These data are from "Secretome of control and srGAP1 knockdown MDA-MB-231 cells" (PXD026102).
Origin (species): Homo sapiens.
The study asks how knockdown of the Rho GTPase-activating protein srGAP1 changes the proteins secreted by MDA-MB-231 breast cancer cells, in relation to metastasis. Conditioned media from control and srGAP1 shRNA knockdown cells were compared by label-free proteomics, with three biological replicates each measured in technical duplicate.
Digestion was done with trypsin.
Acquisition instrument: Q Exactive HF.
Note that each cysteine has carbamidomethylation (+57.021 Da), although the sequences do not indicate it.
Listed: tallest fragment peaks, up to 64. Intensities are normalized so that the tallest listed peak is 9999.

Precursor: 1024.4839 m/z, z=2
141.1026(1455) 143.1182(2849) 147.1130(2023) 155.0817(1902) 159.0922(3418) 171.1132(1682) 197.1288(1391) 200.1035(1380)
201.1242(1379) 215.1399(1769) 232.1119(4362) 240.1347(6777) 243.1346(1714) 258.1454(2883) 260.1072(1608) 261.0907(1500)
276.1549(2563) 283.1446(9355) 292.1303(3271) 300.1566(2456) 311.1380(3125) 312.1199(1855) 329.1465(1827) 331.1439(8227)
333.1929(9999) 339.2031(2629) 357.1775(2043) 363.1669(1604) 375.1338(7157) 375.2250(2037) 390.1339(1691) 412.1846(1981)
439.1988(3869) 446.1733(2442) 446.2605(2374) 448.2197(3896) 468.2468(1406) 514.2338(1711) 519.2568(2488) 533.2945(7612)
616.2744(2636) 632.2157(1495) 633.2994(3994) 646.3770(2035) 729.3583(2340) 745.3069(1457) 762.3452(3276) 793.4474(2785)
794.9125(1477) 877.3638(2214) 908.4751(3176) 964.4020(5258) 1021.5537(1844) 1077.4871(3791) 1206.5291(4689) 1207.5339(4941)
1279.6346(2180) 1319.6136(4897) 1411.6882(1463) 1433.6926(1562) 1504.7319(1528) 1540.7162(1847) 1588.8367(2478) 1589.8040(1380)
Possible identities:
1. GLCVDALIELSDENADWK	fairly high
Modifications: only the fixed ones
Formula: C88H138N22O32S
Cleavages seen: 14 of 17
Source protein: Follistatin-related protein 1 (FSTL1, Q12841)
Position in protein: 195-212
Annotated peaks: 143.1182 = a2 | 147.1130 = y1 | 159.0922 = imm. W | 171.1132 = b2 | 300.1566 = internal-DAL | 331.1439 = b3 | 333.1929 = y2 | 375.1338 = internal-CVD | 446.1733 = internal-CVDA | 448.2197 = y3 | 519.2568 = y4 | 616.2744 = b6 | 633.2994 = y5 | 729.3583 = b7 | 762.3452 = y6 | 877.3638 = y7 | 964.4020 = y8 | 1077.4871 = y9 | 1206.5291 = y10 | 1207.5339 = y10 13C | 1319.6136 = y11